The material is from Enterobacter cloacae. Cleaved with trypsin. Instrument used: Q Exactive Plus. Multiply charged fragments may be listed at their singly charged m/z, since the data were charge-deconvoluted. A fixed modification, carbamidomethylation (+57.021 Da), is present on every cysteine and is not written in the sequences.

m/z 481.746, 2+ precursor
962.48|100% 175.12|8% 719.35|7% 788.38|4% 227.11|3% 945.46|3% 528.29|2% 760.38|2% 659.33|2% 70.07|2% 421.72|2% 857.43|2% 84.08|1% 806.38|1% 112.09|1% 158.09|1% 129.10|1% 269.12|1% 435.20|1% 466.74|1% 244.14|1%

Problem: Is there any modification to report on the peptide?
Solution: No reportable modification.

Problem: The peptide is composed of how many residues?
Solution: Residues: 8.

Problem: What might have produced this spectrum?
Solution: SRGQVMER (confidence 99%)

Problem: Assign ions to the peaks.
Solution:
m/z 112.09: R-NH3 immonium
m/z 158.09: y1-NH3
m/z 175.12: y1
m/z 227.11: b2-NH3
m/z 244.14: b2
m/z 435.20: y3
m/z 528.29: b5
m/z 659.33: b6
m/z 719.35: y6
m/z 760.38: a7
m/z 788.38: b7
m/z 962.48: precursor

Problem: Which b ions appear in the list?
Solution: b2, b5, b6 and b7.

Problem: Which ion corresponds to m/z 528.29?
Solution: For m/z 528.29, the assignment is b5: the first 5 residues (SRGQV), charge 1+.